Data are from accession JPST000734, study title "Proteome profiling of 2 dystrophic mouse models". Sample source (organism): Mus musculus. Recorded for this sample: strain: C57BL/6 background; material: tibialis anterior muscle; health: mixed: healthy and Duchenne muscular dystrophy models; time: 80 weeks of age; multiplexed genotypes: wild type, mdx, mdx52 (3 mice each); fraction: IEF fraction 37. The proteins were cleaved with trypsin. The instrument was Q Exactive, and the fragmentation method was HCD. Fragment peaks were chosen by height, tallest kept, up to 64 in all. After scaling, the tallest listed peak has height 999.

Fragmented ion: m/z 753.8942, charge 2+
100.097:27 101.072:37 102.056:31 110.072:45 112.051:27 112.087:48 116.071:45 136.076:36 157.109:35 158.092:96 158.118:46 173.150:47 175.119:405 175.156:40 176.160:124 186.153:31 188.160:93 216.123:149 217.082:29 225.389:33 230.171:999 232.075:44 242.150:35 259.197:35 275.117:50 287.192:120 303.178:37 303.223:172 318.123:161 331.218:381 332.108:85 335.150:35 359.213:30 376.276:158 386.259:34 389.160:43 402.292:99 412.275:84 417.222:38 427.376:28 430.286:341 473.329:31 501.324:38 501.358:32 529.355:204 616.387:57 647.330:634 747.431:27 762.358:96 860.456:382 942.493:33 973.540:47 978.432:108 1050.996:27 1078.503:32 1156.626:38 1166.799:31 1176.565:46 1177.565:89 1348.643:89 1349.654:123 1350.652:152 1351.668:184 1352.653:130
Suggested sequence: (tmt)-TVVSEDIQAC(cam)R
Probability: 0.99
Calculated mass: 1505.7711 Da | Protein: Titin (Ttn, A2ASS6) | Location: 22309-22319 | Stretches of unproven order: Q8-A9
Peak assignments:
100.097 27 unknown
101.072 37 imm. Q
102.056 31 imm. E
110.072 45 unknown
112.051 27 unknown
112.087 48 imm. R-NH3
116.071 45 unknown
136.076 36 unknown
157.109 35 y1-H2O
158.092 96 y1-NH3
158.118 46 unknown
173.150 47 unknown
175.119 405 y1
175.156 40 unknown
176.160 124 unknown
186.153 31 unknown
188.160 93 unknown
216.123 149 unknown
217.082 29 internal SE
225.389 33 unknown
230.171 999 tag ion
232.075 44 internal AC(cam)
242.150 35 internal IQ
259.197 35 unknown
275.117 50 unknown
287.192 120 unknown
303.178 37 unknown
303.223 172 a1
318.123 161 y2-NH3
331.218 381 b1
332.108 85 internal SED
335.150 35 y2
359.213 30 unknown
376.276 158 unknown
386.259 34 unknown
389.160 43 y3-NH3
402.292 99 a2
412.275 84 b2-H2O
417.222 38 unknown
427.376 28 unknown
430.286 341 b2
473.329 31 unknown
501.324 38 unknown
501.358 32 a3
529.355 204 b3
616.387 57 b4
647.330 634 y5
747.431 27 unknown
762.358 96 y6
860.456 382 b6
942.493 33 unknown
973.540 47 b7
978.432 108 y8
1050.996 27 unknown
1078.503 32 unknown
1156.626 38 unknown
1166.799 31 unknown
1176.565 46 y10
1177.565 89 unknown
1348.643 89 unknown
1349.654 123 unknown
1350.652 152 unknown
1351.668 184 unknown
1352.653 130 unknown